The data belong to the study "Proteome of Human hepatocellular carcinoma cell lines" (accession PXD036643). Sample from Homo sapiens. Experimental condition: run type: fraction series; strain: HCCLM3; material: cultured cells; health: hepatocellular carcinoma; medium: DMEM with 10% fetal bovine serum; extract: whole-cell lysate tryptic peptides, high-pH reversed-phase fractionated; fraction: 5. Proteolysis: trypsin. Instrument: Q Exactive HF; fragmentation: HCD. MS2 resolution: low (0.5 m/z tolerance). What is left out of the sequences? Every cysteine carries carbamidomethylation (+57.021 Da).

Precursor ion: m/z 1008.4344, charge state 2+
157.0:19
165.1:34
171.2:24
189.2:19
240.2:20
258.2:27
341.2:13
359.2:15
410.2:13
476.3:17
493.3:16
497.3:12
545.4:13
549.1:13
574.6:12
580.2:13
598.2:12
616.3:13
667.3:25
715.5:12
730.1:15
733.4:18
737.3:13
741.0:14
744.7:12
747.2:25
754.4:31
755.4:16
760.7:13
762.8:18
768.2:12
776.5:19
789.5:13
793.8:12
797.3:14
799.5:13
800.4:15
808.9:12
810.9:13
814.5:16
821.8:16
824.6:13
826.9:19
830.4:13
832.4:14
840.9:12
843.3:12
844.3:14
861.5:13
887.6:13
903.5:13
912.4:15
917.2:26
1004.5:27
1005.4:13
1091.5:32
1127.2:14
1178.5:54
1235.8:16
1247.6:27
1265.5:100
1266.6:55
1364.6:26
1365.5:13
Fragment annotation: 171.2 (b2-H2O); 189.2 (b2); 258.2 (b3-H2O); 359.2 (b4-H2O); 493.3 (y5); 580.2 (y6); 667.3 (y7); 733.4 (b8-H2O); 737.3 (y8-NH3); 754.4 (y8); 755.4 (y8 isotope); 1004.5 (y10); 1005.4 (y10 isotope); 1091.5 (y11); 1178.5 (y12); 1265.5 (y13); 1266.6 (y13 isotope); 1364.6 (y14); 1365.5 (y14 isotope)
ID: TSSTSSTVSSSSYSSSSGSSR (confident)
Molecular formula: C76H126N24O40
Monoisotopic mass: 2014.8563 Da
Precursor mass error: -1.0 ppm
Matched intensity: 44%
From protein: Arginine/serine-rich protein PNISR (PNISR, Q8TF01)
Residues: 524-544
Taxon: Homo sapiens